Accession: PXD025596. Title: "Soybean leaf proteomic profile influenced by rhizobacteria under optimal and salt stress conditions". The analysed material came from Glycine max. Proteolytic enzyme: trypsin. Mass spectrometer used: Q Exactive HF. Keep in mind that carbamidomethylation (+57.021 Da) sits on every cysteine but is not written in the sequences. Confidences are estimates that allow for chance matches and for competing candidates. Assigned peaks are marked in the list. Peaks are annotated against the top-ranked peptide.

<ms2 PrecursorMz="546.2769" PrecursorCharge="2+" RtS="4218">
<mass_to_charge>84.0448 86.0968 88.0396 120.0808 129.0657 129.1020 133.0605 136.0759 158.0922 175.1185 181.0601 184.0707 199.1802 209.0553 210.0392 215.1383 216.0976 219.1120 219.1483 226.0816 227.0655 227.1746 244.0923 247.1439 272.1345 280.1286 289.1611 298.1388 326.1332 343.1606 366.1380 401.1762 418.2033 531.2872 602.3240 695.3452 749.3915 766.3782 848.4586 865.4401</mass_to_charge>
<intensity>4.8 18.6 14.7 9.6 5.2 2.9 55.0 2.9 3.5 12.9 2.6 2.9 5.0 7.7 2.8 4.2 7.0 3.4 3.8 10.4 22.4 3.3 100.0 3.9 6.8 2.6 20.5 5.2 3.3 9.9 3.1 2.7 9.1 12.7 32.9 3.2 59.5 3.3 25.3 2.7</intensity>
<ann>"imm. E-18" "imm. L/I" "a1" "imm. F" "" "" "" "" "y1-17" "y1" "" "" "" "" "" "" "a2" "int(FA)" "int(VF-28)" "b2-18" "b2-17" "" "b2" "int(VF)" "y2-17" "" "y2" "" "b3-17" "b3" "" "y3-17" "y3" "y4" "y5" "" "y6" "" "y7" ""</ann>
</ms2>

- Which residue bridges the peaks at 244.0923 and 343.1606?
  Gap 99.0683: valine (V), residue mass 99.0684.

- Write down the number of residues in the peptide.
  Its length is 9 residues.

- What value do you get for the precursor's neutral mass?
  Evaluating 2 × (m/z − 1.00728) gives 1090.539 Da.

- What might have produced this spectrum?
  DQVFAIENR
Match confidence: near certain, 99%

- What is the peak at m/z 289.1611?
  You are looking at y2 at m/z 289.1611, which corresponds to the last 2 residues (NR), charge 1+.